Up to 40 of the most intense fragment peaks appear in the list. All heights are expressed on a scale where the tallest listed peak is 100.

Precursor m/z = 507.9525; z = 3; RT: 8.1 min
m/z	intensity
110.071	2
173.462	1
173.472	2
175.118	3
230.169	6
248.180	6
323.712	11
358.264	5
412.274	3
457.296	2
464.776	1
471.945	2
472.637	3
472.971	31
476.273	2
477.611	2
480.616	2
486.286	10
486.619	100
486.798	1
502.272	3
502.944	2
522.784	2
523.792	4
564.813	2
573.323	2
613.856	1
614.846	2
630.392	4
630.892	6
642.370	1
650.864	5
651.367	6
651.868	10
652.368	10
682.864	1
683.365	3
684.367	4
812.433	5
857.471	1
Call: no peptide assigned
Observed mass: 1520.836 Da

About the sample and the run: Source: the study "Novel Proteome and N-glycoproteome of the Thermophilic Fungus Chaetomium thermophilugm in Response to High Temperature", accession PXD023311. The specimen is from Thermochaetoides thermophila. Enzyme used for proteolysis: trypsin. Instrument = Q Exactive Plus; fragmentation = HCD.